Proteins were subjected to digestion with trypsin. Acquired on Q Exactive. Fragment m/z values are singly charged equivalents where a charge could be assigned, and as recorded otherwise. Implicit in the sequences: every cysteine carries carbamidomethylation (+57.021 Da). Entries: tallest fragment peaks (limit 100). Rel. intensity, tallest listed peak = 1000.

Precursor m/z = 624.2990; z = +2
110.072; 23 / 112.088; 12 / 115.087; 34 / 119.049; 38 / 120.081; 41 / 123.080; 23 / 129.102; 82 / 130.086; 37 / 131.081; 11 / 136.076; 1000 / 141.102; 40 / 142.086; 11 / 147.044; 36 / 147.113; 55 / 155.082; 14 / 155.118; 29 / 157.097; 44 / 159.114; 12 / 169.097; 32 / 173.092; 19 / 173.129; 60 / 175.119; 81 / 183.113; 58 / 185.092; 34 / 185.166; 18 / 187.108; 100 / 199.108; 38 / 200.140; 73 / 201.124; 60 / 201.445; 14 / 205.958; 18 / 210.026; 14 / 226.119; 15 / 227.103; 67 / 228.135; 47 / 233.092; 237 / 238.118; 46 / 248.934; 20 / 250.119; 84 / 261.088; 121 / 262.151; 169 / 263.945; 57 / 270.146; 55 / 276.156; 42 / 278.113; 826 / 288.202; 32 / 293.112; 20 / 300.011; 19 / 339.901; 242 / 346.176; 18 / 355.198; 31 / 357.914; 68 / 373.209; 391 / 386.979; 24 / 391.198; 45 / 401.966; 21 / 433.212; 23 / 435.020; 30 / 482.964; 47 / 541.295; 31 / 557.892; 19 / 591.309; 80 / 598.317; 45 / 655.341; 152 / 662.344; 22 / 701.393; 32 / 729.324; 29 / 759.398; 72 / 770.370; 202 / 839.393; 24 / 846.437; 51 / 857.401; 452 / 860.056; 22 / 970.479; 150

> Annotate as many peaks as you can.
136.08 imm(Y); 278.11 b2; 857.40 y9; 373.21 y3; 770.37 y8; 655.34 y7; 970.48 y10; 261.09 b2-NH3; 250.12 a2; 129.10 y1-H2O; 200.14 int(NI-CO); 227.10 int(PE); 173.13 int(IS-CO); 201.12 int(IS); 183.11 int(IS-H2O); 147.11 y1; 228.14 int(NI); 391.20 b3; 598.32 y6; 276.16 y2; 141.10 int(PA-CO); 199.11 int(PE-CO); 130.09 y1-NH3; 169.10 int(PA); 355.20 y3-H2O; 541.30 y5; 839.39 y9-H2O; 226.12 int(GPA); 155.08 int(GP)

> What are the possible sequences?
YNISN(deam)GGPAPEK
P(correct): 99%
Could also be: none close